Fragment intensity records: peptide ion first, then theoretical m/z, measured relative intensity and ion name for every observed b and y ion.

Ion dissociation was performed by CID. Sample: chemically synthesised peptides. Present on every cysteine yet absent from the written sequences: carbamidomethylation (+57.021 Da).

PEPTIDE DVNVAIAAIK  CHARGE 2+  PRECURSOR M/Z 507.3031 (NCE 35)
mz = 147.113; int = 2; assignment = y1
mz = 215.103; int = 22; assignment = b2
mz = 260.197; int = 5; assignment = y2
mz = 329.146; int = 19; assignment = b3
mz = 331.234; int = 14; assignment = y3
mz = 400.255; int = 25; assignment = y8^2
mz = 402.271; int = 18; assignment = y4
mz = 428.214; int = 65; assignment = b4
mz = 449.790; int = 1; assignment = y9^2
mz = 499.251; int = 21; assignment = b5
mz = 515.355; int = 21; assignment = y5
mz = 586.392; int = 100; assignment = y6
mz = 612.335; int = 12; assignment = b6
mz = 683.372; int = 11; assignment = b7
mz = 685.461; int = 19; assignment = y7
mz = 754.409; int = 8; assignment = b8
mz = 799.504; int = 88; assignment = y8
mz = 867.493; int = 15; assignment = b9

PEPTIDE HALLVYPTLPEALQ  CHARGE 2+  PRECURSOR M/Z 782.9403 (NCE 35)
mz = 260.160; int = 5; assignment = y2
mz = 322.187; int = 1; assignment = b3
mz = 331.198; int = 1; assignment = y3
mz = 435.271; int = 4; assignment = b4
mz = 534.340; int = 36; assignment = b5
mz = 553.324; int = 2; assignment = b10^2
mz = 557.293; int = 100; assignment = y5
mz = 617.845; int = 2; assignment = b11^2
mz = 653.364; int = 36; assignment = b12^2
mz = 670.377; int = 9; assignment = y6
mz = 697.403; int = 64; assignment = b6
mz = 709.906; int = 38; assignment = b13^2
mz = 771.425; int = 2; assignment = y7
mz = 794.456; int = 2; assignment = b7
mz = 868.477; int = 59; assignment = y8
mz = 895.504; int = 5; assignment = b8
mz = 1008.588; int = 97; assignment = b9
mz = 1031.541; int = 42; assignment = y9
mz = 1105.641; int = 2; assignment = b10
mz = 1130.609; int = 3; assignment = y10
mz = 1234.683; int = 4; assignment = b11
mz = 1305.720; int = 17; assignment = b12
mz = 1418.804; int = 26; assignment = b13

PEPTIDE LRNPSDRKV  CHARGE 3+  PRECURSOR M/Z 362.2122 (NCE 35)
mz = 118.086; int = 5; assignment = y1
mz = 192.621; int = 8; assignment = b3^2
mz = 201.645; int = 100; assignment = y3^2
mz = 241.148; int = 5; assignment = b4^2
mz = 246.181; int = 8; assignment = y2
mz = 259.158; int = 3; assignment = y4^2
mz = 270.192; int = 67; assignment = b2
mz = 284.664; int = 31; assignment = b5^2
mz = 342.177; int = 10; assignment = b6^2
mz = 351.201; int = 49; assignment = y6^2
mz = 384.235; int = 77; assignment = b3
mz = 402.282; int = 8; assignment = y3
mz = 408.222; int = 5; assignment = y7^2
mz = 420.228; int = 10; assignment = b7^2
mz = 484.275; int = 97; assignment = b8^2
mz = 486.273; int = 21; assignment = y8^2
mz = 517.309; int = 85; assignment = y4
mz = 604.341; int = 13; assignment = y5
mz = 683.347; int = 49; assignment = b6

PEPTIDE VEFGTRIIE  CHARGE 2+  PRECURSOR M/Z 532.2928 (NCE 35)
mz = 229.118; int = 45; assignment = b2
mz = 261.145; int = 14; assignment = y2
mz = 345.682; int = 3; assignment = b6^2
mz = 374.229; int = 2; assignment = y3
mz = 376.187; int = 8; assignment = b3
mz = 402.224; int = 11; assignment = b7^2
mz = 418.237; int = 26; assignment = y7^2
mz = 433.208; int = 9; assignment = b4
mz = 458.766; int = 38; assignment = b8^2
mz = 482.759; int = 5; assignment = y8^2
mz = 631.377; int = 6; assignment = y5
mz = 688.399; int = 29; assignment = y6
mz = 690.357; int = 8; assignment = b6
mz = 803.441; int = 37; assignment = b7
mz = 835.467; int = 100; assignment = y7
mz = 916.525; int = 37; assignment = b8
mz = 964.510; int = 3; assignment = y8

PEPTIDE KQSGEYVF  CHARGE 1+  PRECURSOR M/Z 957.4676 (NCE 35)
mz = 344.193; int = 2; assignment = b3
mz = 401.214; int = 1; assignment = b4
mz = 530.257; int = 10; assignment = b5
mz = 614.282; int = 3; assignment = y5
mz = 693.320; int = 25; assignment = b6
mz = 701.314; int = 3; assignment = y6
mz = 792.389; int = 100; assignment = b7
mz = 829.373; int = 6; assignment = y7

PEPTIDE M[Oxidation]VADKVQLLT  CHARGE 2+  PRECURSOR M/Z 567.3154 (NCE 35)
mz = 233.150; int = 4; assignment = y2
mz = 247.111; int = 4; assignment = b2
mz = 318.148; int = 2; assignment = b3
mz = 346.234; int = 1; assignment = y3
mz = 394.702; int = 2; assignment = b7^2
mz = 433.175; int = 2; assignment = b4
mz = 451.244; int = 53; assignment = b8^2
mz = 474.292; int = 2; assignment = y4
mz = 493.798; int = 24; assignment = y9^2
mz = 507.786; int = 100; assignment = b9^2
mz = 660.339; int = 3; assignment = b6
mz = 701.456; int = 2; assignment = y6
mz = 788.397; int = 8; assignment = b7
mz = 816.483; int = 3; assignment = y7
mz = 887.520; int = 11; assignment = y8
mz = 901.481; int = 23; assignment = b8
mz = 1014.565; int = 3; assignment = b9

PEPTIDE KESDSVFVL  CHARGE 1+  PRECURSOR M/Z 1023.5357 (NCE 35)
mz = 460.204; int = 9; assignment = b4
mz = 547.236; int = 2; assignment = b5
mz = 646.304; int = 24; assignment = b6
mz = 793.373; int = 32; assignment = b7
mz = 892.441; int = 100; assignment = b8

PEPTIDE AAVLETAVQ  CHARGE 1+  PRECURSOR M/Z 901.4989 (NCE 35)
mz = 418.230; int = 1; assignment = y4
mz = 484.277; int = 2; assignment = b5
mz = 547.272; int = 2; assignment = y5
mz = 585.324; int = 7; assignment = b6
mz = 656.361; int = 38; assignment = b7
mz = 660.356; int = 3; assignment = y6
mz = 755.430; int = 100; assignment = b8
mz = 759.425; int = 6; assignment = y7
mz = 830.462; int = 2; assignment = y8

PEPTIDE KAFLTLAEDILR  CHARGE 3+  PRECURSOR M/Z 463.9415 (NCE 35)
mz = 175.119; int = 21; assignment = y1
mz = 200.139; int = 2; assignment = b2
mz = 201.147; int = 10; assignment = y3^2
mz = 258.661; int = 7; assignment = y4^2
mz = 281.173; int = 2; assignment = b5^2
mz = 288.203; int = 37; assignment = y2
mz = 323.182; int = 14; assignment = y5^2
mz = 337.715; int = 16; assignment = b6^2
mz = 347.208; int = 3; assignment = b3
mz = 358.701; int = 59; assignment = y6^2
mz = 373.234; int = 100; assignment = b7^2
mz = 401.287; int = 25; assignment = y3
mz = 415.243; int = 27; assignment = y7^2
mz = 437.755; int = 62; assignment = b8^2
mz = 495.269; int = 29; assignment = b9^2
mz = 516.314; int = 73; assignment = y4
mz = 522.308; int = 3; assignment = y9^2
mz = 551.811; int = 28; assignment = b10^2
mz = 561.340; int = 30; assignment = b5
mz = 595.843; int = 3; assignment = y10^2
mz = 608.353; int = 34; assignment = b11^2
mz = 631.361; int = 9; assignment = y11^2
mz = 645.357; int = 73; assignment = y5
mz = 674.424; int = 74; assignment = b6
mz = 716.394; int = 31; assignment = y6
mz = 745.461; int = 26; assignment = b7
mz = 829.478; int = 2; assignment = y7
mz = 874.503; int = 4; assignment = b8
mz = 989.530; int = 4; assignment = b9
mz = 1102.614; int = 1; assignment = b10

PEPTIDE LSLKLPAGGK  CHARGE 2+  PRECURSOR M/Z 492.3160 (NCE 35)
mz = 201.123; int = 8; assignment = b2
mz = 261.156; int = 8; assignment = y3
mz = 332.193; int = 2; assignment = y4
mz = 335.716; int = 10; assignment = y7^2
mz = 392.258; int = 70; assignment = y8^2
mz = 429.246; int = 62; assignment = y5
mz = 435.774; int = 100; assignment = y9^2
mz = 442.302; int = 12; assignment = b4
mz = 542.330; int = 98; assignment = y6
mz = 555.386; int = 25; assignment = b5
mz = 652.439; int = 5; assignment = b6
mz = 670.425; int = 60; assignment = y7
mz = 723.476; int = 5; assignment = b7
mz = 780.498; int = 5; assignment = b8
mz = 783.509; int = 30; assignment = y8
mz = 837.519; int = 8; assignment = b9
mz = 870.541; int = 8; assignment = y9